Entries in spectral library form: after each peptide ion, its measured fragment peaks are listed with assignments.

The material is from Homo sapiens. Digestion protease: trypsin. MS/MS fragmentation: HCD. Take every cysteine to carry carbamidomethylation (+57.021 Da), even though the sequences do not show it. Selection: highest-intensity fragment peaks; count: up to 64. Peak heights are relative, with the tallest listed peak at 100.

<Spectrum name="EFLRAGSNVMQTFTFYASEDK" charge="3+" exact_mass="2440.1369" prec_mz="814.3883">
<mz>101.0712 102.0550 104.0530 110.0714 120.0808 129.1020 130.0863 136.0757 143.1179 147.1127 159.0916 171.1127 183.1493 185.0927 185.1645 187.0712 199.1805 201.1237 212.1031 213.0875 215.1390 221.1281 244.1645 249.1231 262.1398 341.2174 473.7563 478.2162 487.7546 549.2490 569.6019 622.3145 626.6356 650.3112 664.3291 688.0098 712.3123 808.3799 846.4088 854.4019 857.4186 859.3852 871.4114 875.4375 881.3932 889.9175 922.4401 938.9454 939.4487 946.5142 947.5015 957.4790 960.4295 974.5065 976.4966 1105.5490 1107.5117 1108.4918 1120.5525 1208.5570 1233.5922 1319.5765 1336.5897 1337.6018</mz>
<ab>26 20 60 36 100 42 40 63 18 45 20 15 16 9 9 15 26 18 17 16 22 21 9 25 17 17 19 35 19 31 16 18 29 9 46 29 41 16 10 16 18 48 9 74 18 20 15 14 39 40 24 15 56 89 24 59 56 30 15 39 14 22 18 20</ab>
<ion>"imm(Q)" "a1" "imm(M)" "" "imm(F)" "y1-H2O" "y1-NH3" "imm(Y)" "" "y1" "" "" "" "" "" "" "" "" "" "" "" "" "" "a2" "y2" "" "" "y4" "b9++" "y5" "" "" "" "" "" "" "y6" "prec-H2O+++" "" "" "b8-H2O" "y7" "" "b8" "" "" "" "" "" "a9" "" "b9-NH3" "y8" "b9" "" "b10" "y9" "" "" "y10" "b11" "y11-NH3" "y11" "y11 isotope"</ion>
</Spectrum>
ID confidence: secure